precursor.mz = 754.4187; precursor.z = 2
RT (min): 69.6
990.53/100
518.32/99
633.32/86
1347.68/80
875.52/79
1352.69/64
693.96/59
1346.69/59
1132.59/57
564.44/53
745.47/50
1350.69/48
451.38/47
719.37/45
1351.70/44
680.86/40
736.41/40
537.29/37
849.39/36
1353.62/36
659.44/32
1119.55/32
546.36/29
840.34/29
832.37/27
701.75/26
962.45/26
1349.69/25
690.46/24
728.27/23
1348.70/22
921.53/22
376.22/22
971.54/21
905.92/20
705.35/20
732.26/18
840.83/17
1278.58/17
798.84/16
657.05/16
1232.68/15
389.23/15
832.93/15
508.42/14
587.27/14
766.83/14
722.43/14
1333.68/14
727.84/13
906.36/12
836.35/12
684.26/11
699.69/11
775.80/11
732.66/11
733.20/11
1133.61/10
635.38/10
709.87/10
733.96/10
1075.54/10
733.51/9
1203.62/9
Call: (+304.21)-AGLLTDDELTR - 99%
Modifications: a TMTpro tag on the N-terminus | Elemental formula: C58[13C]7H111N15[15N]2O23 | Precursor error: +0.9 ppm | Bonds covered: 9 of 10 | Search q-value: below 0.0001 | Protein match: Argininosuccinate lyase (argH, A0A291Q4E4) | Residues: 55-65 | Organism: Streptomyces formicae | Observed mass: 1506.823 Da
Interpreted peaks: y3+ = 389.23 | y5+ = 633.32 | y7+ = 849.39 | y8+ = 962.45 | y9+ = 1075.54 | y10+ = 1132.59 | b1+ = 376.22 | b3+ = 546.36 | b4+ = 659.44 | b6+ = 875.52 | b7+ = 990.53 | b8+ = 1119.55 | b9+ = 1232.68 | b10+ = 1333.68 | y7-NH3+ = 832.37 | y4+ or a3+ = 518.32 | precursor-H2O++ = 745.47 | y10+ 13C = 1133.61

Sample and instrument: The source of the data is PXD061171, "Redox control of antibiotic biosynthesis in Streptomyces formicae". The biological source of the sample is Streptomyces formicae. Conditions of this sample: material: whole-cell biomass; medium: SFM agar; time: 5 days growth. The peptides result from digestion with trypsin. These are CID spectra acquired on Orbitrap Eclipse. The fragment scans are low resolution (about ±0.5 m/z).